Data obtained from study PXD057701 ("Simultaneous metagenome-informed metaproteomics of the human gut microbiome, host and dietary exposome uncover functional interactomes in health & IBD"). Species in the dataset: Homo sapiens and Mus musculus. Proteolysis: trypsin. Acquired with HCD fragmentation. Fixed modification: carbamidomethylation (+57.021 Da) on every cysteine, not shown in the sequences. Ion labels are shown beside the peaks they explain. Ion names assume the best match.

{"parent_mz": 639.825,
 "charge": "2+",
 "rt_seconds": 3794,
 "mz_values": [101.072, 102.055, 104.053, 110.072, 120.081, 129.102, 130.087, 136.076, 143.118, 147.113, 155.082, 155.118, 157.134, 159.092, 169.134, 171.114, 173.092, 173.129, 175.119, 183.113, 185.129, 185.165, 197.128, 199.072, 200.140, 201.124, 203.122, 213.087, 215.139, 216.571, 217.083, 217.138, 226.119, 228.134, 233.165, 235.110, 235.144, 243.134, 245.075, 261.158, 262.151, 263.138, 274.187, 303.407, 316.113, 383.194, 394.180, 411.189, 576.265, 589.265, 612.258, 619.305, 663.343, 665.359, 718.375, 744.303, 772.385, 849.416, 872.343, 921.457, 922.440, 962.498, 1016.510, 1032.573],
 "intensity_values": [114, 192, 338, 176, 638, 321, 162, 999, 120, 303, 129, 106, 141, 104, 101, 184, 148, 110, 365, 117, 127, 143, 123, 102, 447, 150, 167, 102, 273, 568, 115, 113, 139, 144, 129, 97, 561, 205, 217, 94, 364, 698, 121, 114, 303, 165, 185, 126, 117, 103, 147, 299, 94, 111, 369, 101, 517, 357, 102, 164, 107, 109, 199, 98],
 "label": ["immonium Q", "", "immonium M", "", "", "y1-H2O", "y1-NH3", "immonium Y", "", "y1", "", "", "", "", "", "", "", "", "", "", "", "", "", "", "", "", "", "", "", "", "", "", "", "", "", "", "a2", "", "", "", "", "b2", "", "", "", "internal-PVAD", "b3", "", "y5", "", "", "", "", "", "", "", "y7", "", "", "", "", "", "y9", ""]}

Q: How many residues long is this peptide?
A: It has 11 residues.

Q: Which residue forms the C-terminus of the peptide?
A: It is lysine (K).

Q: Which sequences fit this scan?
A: YVMLPVADQDK
Certainty: 99%
Another precursor seems to contribute: EDALMVELDSR [z=2] - y1 175.119, b2 245.075, y2 262.151, b3 316.113, y5 619.305, y6 718.375, y7 849.416, y8 962.498